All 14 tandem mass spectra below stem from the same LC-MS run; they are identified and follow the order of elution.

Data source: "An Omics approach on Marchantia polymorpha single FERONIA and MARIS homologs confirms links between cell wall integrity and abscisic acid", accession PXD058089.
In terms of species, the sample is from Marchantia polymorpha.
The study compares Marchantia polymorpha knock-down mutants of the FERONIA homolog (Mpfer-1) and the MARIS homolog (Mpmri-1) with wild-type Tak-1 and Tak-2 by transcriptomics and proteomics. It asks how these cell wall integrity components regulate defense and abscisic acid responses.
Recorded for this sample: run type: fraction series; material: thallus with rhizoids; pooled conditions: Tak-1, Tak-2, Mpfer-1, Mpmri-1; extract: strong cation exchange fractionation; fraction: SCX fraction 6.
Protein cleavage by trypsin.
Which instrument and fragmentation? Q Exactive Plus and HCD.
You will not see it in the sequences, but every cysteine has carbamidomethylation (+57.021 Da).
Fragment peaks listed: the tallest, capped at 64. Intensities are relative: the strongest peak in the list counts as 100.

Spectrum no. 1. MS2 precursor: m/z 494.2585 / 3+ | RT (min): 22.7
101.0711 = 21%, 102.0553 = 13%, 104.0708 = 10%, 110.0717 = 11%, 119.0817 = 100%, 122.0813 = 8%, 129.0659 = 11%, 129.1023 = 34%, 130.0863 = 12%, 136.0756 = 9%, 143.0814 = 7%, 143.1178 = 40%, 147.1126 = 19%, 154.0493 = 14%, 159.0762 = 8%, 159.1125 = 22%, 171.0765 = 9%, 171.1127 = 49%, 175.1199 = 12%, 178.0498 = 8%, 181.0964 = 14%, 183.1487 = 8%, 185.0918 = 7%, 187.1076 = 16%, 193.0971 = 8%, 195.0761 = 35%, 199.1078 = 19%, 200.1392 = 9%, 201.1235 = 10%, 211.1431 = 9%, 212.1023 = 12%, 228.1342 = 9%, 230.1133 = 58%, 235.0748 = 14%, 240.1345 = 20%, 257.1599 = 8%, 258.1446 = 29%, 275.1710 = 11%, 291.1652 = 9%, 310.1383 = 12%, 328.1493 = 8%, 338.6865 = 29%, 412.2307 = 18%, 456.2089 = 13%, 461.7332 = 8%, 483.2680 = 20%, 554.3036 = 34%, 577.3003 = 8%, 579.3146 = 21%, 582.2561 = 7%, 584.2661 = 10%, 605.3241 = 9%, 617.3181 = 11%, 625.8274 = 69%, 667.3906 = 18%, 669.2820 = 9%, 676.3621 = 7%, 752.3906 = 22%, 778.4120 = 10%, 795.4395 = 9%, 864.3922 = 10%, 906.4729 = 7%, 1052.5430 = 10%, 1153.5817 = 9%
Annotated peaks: y1 147.1126; y2 275.1710; y3 412.2307; y4 483.2680; y5 554.3036; y6 667.3906; y7 795.4395; y9 1052.5430; y10 1153.5817; y10^2+ 577.3003; y11^2+ 625.8274; b2 230.1133; y1-H2O 129.1023; y1-NH3 130.0863; y2-H2O 257.1599; y2-NH3 258.1446; y7-NH3 778.4120; y8-NH3 906.4729; y11-NH3^2+ 617.3181; b2-H2O 212.1023; b3-NH3 310.1383; int. PTE 328.1493; int. QPTE 456.2089; int. PTEQQ 584.2661; imm(Q) 101.0711; imm(E) 102.0553; imm(H) 110.0717
Top hit: TQPTEQQLAAHQK at M+1 0.99
Modified residues: none | Protein's organism: Marchantia polymorpha

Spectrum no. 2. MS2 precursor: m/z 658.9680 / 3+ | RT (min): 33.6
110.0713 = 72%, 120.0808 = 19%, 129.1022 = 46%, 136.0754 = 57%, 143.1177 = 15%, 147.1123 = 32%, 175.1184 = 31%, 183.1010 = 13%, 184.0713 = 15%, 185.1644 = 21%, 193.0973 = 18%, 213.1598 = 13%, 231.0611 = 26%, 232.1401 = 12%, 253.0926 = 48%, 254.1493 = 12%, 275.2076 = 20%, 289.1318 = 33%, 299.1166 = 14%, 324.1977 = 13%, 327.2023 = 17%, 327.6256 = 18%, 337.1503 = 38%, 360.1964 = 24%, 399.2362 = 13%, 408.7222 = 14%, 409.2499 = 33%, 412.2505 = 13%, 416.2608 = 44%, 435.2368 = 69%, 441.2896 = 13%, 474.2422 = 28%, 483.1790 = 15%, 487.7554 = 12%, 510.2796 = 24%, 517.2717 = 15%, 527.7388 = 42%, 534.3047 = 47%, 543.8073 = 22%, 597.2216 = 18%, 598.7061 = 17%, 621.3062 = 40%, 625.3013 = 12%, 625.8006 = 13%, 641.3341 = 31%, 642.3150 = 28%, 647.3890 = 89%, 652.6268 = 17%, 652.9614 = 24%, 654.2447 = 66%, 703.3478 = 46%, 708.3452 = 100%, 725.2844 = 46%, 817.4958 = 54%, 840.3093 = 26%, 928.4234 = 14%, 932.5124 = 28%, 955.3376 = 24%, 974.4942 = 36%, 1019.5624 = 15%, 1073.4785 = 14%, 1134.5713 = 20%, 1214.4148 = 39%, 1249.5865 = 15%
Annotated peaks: y1 147.1123; y2 275.2076; y3 435.2368; y4 534.3047; y5 647.3890; y5^2+ 324.1977; y7 817.4958; y7^2+ 409.2499; y8 932.5124; y9 1019.5624; y9^2+ 510.2796; y10 1134.5713; y11 1249.5865; y11^2+ 625.3013; b2 253.0926; b4 483.1790; b5 597.2216; b5^2+ 299.1166; b6 654.2447; b6^2+ 327.6256; b7 725.2844; b8 840.3093; b9 955.3376; b12 1214.4148; y1-H2O 129.1022; y4-NH3 517.2717; b12-H2O^2+ 598.7061; precursor-H2O^3+ 652.6268; precursor-NH3^3+ 652.9614; int. LV-CO 185.1644; int. LV 213.1598; int. DD 231.0611; int. CK 289.1318; imm(H) 110.0713; y11^2+ isotope 625.8006
Top hit: HDTENGADDSDGILVCKK at M+1 0.99
Modified residues: only the fixed ones | Protein's organism: Marchantia polymorpha

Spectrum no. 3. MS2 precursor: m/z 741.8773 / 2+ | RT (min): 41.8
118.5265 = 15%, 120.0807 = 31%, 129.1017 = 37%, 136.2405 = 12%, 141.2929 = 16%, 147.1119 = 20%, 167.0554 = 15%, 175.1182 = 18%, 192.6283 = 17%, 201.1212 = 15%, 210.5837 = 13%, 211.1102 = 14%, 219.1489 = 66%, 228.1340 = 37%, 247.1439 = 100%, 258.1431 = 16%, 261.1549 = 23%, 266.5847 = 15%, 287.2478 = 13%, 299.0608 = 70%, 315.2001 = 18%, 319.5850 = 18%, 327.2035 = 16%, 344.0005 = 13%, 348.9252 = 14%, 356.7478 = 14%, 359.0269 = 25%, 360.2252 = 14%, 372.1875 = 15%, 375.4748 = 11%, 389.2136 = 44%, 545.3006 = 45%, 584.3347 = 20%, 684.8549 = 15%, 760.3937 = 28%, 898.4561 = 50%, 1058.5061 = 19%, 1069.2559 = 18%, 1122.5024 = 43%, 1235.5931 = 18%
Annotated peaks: y1 147.1119; y3 389.2136; y5 545.3006; y7 760.3937; y10 1122.5024; y11 1235.5931; b2 247.1439; b3 360.2252; y1-H2O 129.1017; y2-NH3 258.1431; y3-NH3 372.1875; a2 219.1489; int. LS 201.1212; imm(F) 120.0807
Top hit: VFLSQM[Oxidation]SQGVNQK at M+1 0.99
Modified residues: oxidation on M6

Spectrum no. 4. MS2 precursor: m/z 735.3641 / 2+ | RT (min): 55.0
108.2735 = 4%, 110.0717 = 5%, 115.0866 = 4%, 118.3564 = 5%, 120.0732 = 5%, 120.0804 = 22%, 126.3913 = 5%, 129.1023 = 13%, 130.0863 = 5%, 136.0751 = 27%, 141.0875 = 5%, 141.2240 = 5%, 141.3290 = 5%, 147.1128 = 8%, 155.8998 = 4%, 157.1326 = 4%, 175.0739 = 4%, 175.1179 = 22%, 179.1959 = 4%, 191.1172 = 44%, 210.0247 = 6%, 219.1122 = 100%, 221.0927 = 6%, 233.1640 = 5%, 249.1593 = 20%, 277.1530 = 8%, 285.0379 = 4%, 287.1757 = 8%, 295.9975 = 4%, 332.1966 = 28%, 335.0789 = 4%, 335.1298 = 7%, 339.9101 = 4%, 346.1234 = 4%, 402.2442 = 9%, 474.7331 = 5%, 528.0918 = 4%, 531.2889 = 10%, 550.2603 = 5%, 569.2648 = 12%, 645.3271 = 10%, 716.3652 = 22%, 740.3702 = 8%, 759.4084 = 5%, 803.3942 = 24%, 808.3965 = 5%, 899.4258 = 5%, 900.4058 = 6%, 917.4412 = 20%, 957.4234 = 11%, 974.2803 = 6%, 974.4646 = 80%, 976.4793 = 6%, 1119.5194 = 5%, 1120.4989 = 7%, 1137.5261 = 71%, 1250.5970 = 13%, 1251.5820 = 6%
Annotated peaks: y1 175.1179; y3 402.2442; y4 531.2889; y5 645.3271; y6 716.3652; y7 803.3942; y8 917.4412; y9 974.4646; y10 1137.5261; y10^2+ 569.2648; y11 1250.5970; b2 219.1122; b3 332.1966; y8-H2O 899.4258; y8-NH3 900.4058; y9-NH3 957.4234; y10-H2O 1119.5194; y10-NH3 1120.4989; a2 191.1172; int. YG 221.0927; int. LY-CO 249.1593; int. LY 277.1530; imm(F) 120.0804; imm(Y) 136.0751
Top hit: AFLYGNSANEQVR at M+1 0.99
Modified residues: none

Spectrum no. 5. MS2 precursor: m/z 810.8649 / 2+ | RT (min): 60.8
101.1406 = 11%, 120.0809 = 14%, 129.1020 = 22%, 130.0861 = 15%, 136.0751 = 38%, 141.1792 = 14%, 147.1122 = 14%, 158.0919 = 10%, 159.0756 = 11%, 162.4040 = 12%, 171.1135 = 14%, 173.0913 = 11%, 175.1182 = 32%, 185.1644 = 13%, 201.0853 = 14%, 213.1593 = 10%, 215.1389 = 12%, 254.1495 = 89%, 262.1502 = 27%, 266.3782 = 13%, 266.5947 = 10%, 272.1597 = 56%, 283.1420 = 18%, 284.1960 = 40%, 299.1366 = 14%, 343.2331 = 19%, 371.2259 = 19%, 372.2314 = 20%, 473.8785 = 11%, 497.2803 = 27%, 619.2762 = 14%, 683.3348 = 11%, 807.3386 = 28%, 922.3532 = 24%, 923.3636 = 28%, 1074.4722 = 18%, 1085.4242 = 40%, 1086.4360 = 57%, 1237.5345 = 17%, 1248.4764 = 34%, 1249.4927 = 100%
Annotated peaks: y1 175.1182; y2 262.1502; y7 807.3386; y8 922.3532; y9 1085.4242; y10 1248.4764; b2 159.0756; b3 272.1597; b4 371.2259; y1-NH3 158.0919; b3-H2O 254.1495; a4 343.2331; int. LV-CO 185.1644; int. LV 213.1593; int. TL 215.1389; imm(Y) 136.0751; y8 isotope 923.3636; y9 isotope 1086.4360
Top hit: GTLVYYDGQMNDSR at M+2 0.98
Modified residues: none | Protein's organism: Marchantia polymorpha

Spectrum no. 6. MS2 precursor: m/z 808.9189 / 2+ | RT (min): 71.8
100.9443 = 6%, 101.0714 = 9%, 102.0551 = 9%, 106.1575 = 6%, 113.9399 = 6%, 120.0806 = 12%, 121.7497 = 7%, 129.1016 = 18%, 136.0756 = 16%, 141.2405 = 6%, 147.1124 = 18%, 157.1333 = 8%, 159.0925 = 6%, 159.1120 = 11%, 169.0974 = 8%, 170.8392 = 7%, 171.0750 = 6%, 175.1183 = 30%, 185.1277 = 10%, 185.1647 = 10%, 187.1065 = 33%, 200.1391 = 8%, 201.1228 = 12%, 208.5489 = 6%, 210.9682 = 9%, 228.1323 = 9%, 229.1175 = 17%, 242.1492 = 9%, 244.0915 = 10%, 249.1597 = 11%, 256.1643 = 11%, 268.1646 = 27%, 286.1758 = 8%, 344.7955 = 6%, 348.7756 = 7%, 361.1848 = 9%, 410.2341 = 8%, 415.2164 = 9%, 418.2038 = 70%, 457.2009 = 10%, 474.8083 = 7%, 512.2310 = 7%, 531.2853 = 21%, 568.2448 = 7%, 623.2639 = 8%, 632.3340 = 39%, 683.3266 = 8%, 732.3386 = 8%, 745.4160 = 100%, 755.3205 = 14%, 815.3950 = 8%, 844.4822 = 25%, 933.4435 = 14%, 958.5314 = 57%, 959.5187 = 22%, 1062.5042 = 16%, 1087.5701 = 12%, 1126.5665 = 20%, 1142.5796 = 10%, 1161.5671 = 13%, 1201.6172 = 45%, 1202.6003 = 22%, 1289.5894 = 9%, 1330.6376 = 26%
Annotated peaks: y1 175.1183; y3 361.1848; y4 418.2038; y5 531.2853; y6 632.3340; y7 745.4160; y8 844.4822; y9 958.5314; y10 1087.5701; y11 1201.6172; y12 1330.6376; b2 187.1065; b3 286.1758; b4 415.2164; b2-H2O 169.0974; b3-H2O 268.1646; b5-NH3 512.2310; b7-NH3 755.3205; a2 159.1120; int. VE-CO 201.1228; int. IGG 228.1323; int. VE 229.1175; int. EN 244.0915; int. NENV 457.2009; imm(E) 102.0551
Top hit: VSVENENVLTIGGER at M+1 0.99
Modified residues: none | Protein's organism: Marchantia polymorpha

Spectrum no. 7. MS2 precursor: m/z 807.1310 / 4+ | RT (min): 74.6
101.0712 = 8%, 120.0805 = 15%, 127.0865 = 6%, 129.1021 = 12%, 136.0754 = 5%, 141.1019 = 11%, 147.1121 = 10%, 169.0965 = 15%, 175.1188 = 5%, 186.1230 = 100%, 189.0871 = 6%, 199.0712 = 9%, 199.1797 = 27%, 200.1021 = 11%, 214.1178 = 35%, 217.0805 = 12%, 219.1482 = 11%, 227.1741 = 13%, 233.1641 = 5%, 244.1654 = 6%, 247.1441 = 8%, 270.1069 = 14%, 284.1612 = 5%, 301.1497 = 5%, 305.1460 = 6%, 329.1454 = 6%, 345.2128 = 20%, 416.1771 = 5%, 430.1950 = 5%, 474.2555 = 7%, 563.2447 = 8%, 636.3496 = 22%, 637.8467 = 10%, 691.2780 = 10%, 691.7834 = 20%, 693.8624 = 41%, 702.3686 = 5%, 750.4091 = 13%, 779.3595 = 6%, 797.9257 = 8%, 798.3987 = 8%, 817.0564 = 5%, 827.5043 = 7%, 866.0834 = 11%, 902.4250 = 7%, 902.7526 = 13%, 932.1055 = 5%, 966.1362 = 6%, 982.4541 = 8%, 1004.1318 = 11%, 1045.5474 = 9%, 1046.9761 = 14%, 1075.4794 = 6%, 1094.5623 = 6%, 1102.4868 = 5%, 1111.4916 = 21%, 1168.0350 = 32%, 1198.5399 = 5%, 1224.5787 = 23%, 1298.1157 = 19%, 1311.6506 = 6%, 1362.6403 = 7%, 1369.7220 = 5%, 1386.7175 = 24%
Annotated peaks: y1 147.1121; y3 345.2128; y4 474.2555; y6 702.3686; y9 1075.4794; y17^2+ 982.4541; y18^2+ 1046.9761; y19^2+ 1111.4916; y20^2+ 1168.0350; y21^2+ 1224.5787; y22^2+ 1298.1157; y24^3+ 932.1055; y26^3+ 1004.1318; b2 214.1178; b3 329.1454; b4 430.1950; y1-H2O 129.1021; y19-H2O^2+ 1102.4868; a2 186.1230; a3 301.1497; int. DT-CO 189.0871; int. DT-H2O 199.0712; int. LL-CO 199.1797; int. AQ 200.1021; int. DT 217.0805; int. LL 227.1741; int. DTAQ 416.1771; imm(Q) 101.0712; imm(F) 120.0805
Top hit: NVDTAQFLLEEEETKGESKDEEVEEPTK at M+2 0.95
Modified residues: none

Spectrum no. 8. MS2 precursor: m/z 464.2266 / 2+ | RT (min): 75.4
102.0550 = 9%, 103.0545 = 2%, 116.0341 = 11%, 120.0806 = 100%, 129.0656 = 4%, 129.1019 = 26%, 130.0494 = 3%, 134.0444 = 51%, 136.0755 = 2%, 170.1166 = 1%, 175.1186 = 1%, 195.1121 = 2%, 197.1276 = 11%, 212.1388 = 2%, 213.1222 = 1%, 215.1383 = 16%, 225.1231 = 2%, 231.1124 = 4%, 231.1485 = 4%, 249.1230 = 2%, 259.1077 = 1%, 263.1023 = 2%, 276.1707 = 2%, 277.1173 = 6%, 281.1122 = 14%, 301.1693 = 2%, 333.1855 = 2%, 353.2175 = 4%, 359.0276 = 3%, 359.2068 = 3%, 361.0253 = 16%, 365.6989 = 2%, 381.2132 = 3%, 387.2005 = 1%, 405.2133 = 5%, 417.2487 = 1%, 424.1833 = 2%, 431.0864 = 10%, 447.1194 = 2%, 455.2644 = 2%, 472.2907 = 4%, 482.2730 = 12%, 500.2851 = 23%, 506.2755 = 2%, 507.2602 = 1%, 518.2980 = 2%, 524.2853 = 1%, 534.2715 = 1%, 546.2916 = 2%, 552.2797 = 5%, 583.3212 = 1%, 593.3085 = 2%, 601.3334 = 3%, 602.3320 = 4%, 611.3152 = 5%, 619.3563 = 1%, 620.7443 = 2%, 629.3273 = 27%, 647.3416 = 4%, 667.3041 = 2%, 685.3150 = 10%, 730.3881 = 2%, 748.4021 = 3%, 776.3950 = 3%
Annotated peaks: y1 134.0444; y2 281.1122; y5 685.3150; b4 518.2980; b5 647.3416; y1-H2O 116.0341; y2-H2O 263.1023; y5-H2O 667.3041; b2-H2O 225.1231; b3-H2O 353.2175; b4-H2O 500.2851; b5-H2O 629.3273; b6-H2O 776.3950; a1 102.0550; a2 215.1383; int. FE-CO 249.1230; int. FE-H2O 259.1077; int. KF 276.1707; int. FE 277.1173; int. KFE-H2O 387.2005; int. KFE 405.2133; int. FEF 424.1833; int. KFEF 552.2797; imm(F) 120.0806
Top hit: EIKFEFD 0.95
Modified residues: none | Error: +0.1 ppm | Protein's organism: Marchantia polymorpha | Cleavage: one end was not made by the enzyme

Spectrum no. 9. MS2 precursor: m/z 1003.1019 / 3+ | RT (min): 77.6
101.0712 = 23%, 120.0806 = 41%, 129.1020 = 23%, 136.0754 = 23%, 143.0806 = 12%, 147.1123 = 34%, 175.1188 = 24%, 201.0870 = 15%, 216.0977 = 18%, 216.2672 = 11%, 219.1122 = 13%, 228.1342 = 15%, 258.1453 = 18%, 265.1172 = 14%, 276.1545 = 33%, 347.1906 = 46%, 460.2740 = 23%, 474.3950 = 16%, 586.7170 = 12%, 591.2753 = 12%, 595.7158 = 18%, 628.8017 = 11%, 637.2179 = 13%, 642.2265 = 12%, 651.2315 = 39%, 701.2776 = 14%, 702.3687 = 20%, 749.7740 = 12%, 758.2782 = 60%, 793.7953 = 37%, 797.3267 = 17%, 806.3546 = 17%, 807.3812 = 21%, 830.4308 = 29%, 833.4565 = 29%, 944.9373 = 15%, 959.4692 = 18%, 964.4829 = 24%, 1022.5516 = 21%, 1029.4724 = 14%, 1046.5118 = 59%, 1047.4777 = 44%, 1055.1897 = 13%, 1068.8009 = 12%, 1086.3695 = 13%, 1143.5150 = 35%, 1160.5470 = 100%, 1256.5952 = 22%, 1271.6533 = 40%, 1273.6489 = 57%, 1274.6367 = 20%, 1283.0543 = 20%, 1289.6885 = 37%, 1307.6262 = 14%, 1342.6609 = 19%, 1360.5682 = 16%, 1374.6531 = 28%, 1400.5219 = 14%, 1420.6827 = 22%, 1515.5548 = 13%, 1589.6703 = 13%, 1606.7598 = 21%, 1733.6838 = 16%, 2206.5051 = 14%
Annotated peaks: y1 147.1123; y2 276.1545; y3 347.1906; y4 460.2740; y6 702.3687; y7 830.4308; y8 959.4692; y9 1046.5118; y10 1160.5470; y11 1273.6489; y12 1420.6827; y14 1606.7598; b2 143.0806; b9 1086.3695; b11^2+ 651.2315; b12 1400.5219; b13 1515.5548; b13^2+ 758.2782; b14^2+ 793.7953; y1-H2O 129.1020; y2-H2O 258.1453; y9-NH3 1029.4724; y10-NH3 1143.5150; y11-NH3 1256.5952; y11-NH3^2+ 628.8017; b11-H2O^2+ 642.2265; b13-NH3^2+ 749.7740; int. AE 201.0870; int. SQ 216.0977; int. AF 219.1122; int. QV 228.1342; imm(Q) 101.0712; imm(F) 120.0806
Top hit: AAEQCHNDCSQVDAFLNSEQNQLAEK at M+1 0.99
Modified residues: only the fixed ones | Protein's organism: Marchantia polymorpha

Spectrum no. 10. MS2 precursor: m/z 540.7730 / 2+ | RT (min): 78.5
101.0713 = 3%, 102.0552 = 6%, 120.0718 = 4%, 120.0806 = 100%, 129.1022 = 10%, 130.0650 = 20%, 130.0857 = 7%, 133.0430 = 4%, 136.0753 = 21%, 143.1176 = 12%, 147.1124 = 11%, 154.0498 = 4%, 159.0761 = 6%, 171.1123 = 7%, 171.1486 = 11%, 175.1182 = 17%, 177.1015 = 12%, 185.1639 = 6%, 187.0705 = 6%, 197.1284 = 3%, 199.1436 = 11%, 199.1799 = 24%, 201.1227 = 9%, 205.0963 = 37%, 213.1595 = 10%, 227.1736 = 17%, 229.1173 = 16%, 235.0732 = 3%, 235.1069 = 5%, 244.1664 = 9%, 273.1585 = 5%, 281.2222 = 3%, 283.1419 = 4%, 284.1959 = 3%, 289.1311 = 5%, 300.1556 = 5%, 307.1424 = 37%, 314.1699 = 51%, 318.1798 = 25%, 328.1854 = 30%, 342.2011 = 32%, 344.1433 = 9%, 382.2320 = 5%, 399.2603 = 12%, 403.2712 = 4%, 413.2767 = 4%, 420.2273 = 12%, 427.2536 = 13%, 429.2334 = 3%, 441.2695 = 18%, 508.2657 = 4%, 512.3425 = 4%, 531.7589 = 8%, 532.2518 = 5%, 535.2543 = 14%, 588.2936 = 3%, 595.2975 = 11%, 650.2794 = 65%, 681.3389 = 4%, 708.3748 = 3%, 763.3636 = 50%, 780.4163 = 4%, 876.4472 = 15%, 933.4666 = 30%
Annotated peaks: y1 147.1124; y2 307.1424; y3 420.2273; y4 535.2543; y5 650.2794; y6 763.3636; y7 876.4472; y8 933.4666; b2 205.0963; b3 318.1798; y1-H2O 129.1022; y1-NH3 130.0857; y2-H2O 289.1311; a2 177.1015; int. GL-CO 143.1176; int. GL 171.1123; int. LI-CO 199.1799; int. IN[Deamidated]-CO 201.1227; int. LI 227.1736; int. IN[Deamidated] 229.1173; int. GLI 284.1959; int. LIN[Deamidated] 342.2011; int. IN[Deamidated]D 344.1433; imm(F) 120.0806; imm(C(cam)) 133.0430
Top hit: FGLIN[Deamidated]DICK 0.99
Modified residues: deamidation on N5 | Error: -0.6 ppm

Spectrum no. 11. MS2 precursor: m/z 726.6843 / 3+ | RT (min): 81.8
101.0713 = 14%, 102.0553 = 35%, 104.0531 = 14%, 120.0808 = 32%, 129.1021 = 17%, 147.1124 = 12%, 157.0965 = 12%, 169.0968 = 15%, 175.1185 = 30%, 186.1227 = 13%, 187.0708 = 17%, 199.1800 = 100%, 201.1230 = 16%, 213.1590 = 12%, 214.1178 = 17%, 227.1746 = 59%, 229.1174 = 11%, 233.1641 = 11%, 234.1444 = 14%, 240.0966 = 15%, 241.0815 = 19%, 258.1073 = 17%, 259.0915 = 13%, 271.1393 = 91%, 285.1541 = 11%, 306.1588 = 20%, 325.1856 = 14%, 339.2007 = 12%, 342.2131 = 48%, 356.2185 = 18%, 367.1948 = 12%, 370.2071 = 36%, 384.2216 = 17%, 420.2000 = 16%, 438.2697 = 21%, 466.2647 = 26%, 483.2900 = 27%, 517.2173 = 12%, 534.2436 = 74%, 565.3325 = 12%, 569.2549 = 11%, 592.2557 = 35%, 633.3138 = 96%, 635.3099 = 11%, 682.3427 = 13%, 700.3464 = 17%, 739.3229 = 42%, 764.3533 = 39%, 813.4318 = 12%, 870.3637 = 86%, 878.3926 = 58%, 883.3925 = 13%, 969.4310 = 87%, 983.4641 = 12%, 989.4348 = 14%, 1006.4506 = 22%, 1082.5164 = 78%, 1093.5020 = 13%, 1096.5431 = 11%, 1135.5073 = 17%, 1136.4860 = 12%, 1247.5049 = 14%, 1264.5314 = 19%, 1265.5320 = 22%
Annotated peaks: y1 175.1185; y2 306.1588; y3 420.2000; y4 534.2436; y5 633.3138; y6 764.3533; y7 878.3926; y8 1006.4506; y9 1135.5073; y10 1264.5314; b2 227.1746; b3 356.2185; b7 700.3464; b8 813.4318; y4-NH3 517.2173; y8-NH3 989.4348; y10-NH3 1247.5049; b5-H2O 466.2647; b7-H2O 682.3427; a2 199.1800; int. EAG-H2O 240.0966; int. EAG 258.1073; imm(Q) 101.0713; imm(E) 102.0553; imm(M) 104.0531; y10 isotope 1265.5320
Top hit: LIEAGESLVEEQNMVNNMR at M+2 0.99
Modified residues: none | Protein's organism: Marchantia polymorpha

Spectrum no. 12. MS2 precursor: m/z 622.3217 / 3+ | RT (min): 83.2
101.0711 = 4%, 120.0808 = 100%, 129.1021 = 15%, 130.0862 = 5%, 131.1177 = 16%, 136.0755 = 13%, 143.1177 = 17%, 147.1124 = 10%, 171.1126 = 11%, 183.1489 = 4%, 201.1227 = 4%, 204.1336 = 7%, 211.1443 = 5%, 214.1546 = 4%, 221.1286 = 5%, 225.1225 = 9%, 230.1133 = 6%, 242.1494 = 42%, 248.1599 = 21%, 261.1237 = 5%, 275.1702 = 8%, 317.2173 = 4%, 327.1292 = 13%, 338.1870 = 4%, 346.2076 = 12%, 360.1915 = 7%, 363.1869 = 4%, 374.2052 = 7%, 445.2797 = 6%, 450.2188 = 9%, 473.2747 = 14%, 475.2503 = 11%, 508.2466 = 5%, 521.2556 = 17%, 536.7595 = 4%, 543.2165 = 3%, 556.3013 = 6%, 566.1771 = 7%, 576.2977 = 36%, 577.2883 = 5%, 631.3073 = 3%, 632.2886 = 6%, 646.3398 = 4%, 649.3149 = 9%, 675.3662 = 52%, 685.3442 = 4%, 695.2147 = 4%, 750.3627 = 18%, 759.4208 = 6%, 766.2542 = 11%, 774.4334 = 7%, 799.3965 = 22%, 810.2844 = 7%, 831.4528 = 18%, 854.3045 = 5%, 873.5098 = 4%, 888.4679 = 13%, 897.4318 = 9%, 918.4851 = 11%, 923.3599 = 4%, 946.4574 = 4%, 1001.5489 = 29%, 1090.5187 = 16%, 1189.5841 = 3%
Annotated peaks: y1 147.1124; y3 275.1702; y4 346.2076; y5 475.2503; y6 576.2977; y7 675.3662; y7^2+ 338.1870; y8 774.4334; y9 831.4528; y10 918.4851; b2 211.1443; b3 374.2052; b4 473.2747; b8 799.3965; b9 946.4574; b11 1090.5187; b12 1189.5841; y1-H2O 129.1021; y1-NH3 130.0862; y2-NH3 201.1227; a2 183.1489; a4 445.2797; int. PY 261.1237; int. PGGD 327.1292; int. PYV 360.1915; imm(F) 120.0808; imm(Y) 136.0755
Top hit: LPYVPGGDFSGVVTEAGAK at M+1 0.99
Modified residues: none | Protein's organism: Marchantia polymorpha

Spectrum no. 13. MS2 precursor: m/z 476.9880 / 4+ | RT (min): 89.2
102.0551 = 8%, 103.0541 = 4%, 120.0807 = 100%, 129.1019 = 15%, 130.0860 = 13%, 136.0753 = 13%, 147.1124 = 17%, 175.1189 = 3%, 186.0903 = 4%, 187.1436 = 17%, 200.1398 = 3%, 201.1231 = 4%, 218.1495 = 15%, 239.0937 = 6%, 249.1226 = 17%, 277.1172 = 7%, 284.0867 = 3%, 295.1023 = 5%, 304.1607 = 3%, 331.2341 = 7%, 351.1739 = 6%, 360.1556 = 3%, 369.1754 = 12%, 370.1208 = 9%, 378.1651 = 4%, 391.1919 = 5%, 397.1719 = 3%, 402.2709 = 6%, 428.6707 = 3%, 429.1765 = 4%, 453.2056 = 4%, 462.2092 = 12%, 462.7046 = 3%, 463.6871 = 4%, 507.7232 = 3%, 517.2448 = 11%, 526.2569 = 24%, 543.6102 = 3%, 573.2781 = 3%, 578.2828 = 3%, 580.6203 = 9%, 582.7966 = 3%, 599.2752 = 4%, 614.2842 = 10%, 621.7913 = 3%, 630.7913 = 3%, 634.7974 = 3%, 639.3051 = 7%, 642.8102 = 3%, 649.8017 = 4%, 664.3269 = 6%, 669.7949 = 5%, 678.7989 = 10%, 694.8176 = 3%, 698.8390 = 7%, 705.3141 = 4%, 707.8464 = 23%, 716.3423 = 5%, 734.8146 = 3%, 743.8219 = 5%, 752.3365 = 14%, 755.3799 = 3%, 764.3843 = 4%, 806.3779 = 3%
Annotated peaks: y1 147.1124; y2 218.1495; y3 331.2341; y4 402.2709; y10^2+ 526.2569; y11^2+ 582.7966; y12^2+ 664.3269; y13^2+ 707.8464; y14^2+ 764.3843; b2 277.1172; b3 378.1651; b5 578.2828; y1-H2O 129.1019; y1-NH3 130.0860; y2-H2O 200.1398; y2-NH3 201.1231; y13-H2O^2+ 698.8390; y14-H2O^2+ 755.3799; b3-H2O 360.1556; a2 249.1226; imm(E) 102.0551; imm(F) 120.0807; imm(Y) 136.0753
Top hit: FETLSYLPALSQDALAK with a calcium ion in place of two protons (+37.947 Da); the site is not settled 0.90

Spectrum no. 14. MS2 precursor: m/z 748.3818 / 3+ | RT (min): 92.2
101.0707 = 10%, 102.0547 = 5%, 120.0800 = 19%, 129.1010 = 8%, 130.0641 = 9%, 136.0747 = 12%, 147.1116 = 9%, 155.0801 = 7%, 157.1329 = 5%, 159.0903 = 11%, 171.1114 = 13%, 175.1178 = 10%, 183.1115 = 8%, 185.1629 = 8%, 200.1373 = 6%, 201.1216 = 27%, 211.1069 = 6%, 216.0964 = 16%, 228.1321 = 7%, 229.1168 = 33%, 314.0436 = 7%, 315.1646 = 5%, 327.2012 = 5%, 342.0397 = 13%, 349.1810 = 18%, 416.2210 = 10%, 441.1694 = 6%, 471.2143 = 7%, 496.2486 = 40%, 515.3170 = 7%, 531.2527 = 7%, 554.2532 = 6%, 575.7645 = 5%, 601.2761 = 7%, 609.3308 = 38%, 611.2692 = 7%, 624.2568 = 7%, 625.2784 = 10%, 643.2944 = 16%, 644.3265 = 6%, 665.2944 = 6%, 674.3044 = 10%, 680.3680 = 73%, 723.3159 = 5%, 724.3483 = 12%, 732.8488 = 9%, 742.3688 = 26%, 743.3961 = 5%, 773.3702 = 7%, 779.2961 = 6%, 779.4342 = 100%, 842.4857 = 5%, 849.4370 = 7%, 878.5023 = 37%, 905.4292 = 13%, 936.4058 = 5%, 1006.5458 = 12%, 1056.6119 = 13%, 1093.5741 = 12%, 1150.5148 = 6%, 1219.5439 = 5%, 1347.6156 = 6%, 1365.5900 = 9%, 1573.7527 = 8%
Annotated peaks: y1 175.1178; y3 349.1810; y4 496.2486; y5 609.3308; y6 680.3680; y7 779.4342; y8 878.5023; b2 171.1114; b5 471.2143; b7 643.2944; b8 742.3688; b9 905.4292; b6-H2O 554.2532; b13-H2O 1219.5439; b14-H2O 1347.6156; int. QV-CO 200.1373; int. SQ 216.0964; int. QV 228.1321; int. SQV 315.1646; int. QVV 327.2012; imm(Q) 101.0707; imm(F) 120.0800; imm(Y) 136.0747
Top hit: IGN[Deamidated]GQTAVYSGTSQVVALFSSR 0.90 or IGNGQ[Deamidated]TAVYSGTSQVVALFSSR 0.05
Modified residues: deamidation on N3 | Error: +0.3 ppm